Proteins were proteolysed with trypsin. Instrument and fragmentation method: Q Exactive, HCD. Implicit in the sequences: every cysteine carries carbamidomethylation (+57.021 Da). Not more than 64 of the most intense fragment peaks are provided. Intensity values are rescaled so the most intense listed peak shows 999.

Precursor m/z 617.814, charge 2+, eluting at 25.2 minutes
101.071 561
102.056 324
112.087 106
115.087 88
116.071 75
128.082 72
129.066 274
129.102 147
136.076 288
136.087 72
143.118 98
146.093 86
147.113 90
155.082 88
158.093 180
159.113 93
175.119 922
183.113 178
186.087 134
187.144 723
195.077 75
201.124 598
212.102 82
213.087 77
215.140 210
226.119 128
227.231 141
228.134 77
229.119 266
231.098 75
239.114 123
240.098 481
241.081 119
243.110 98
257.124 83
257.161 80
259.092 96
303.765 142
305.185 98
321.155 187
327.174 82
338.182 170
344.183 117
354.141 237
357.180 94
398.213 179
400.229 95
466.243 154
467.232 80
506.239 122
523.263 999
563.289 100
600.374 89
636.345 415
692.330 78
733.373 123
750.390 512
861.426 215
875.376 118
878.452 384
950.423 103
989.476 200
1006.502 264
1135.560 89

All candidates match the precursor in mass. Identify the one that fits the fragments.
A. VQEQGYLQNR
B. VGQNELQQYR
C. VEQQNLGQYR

Pick C, VEQQNLGQYR. A count of matched b and y ions gives 6 for A, 4 for B and 11 for C.

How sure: 0.99
Peak annotations:
ion	m/z
y1	175.12
y2	338.18
y3	466.24
y4	523.26
y5	636.35
y6	750.39
y7	878.45
y8	1006.50
y9	1135.56
b2	229.12
b3	357.18
y1-NH3	158.09
y2-NH3	321.16
y4-NH3	506.24
y6-NH3	733.37
y7-NH3	861.43
y8-NH3	989.48
b4-H2O	467.23
a2	201.12
int(GQ)	186.09
int(NL)	228.13
int(QN)	243.11
int(QQ)	257.12
imm Q	101.07
imm E	102.06
imm R-NH3	112.09
imm Y	136.08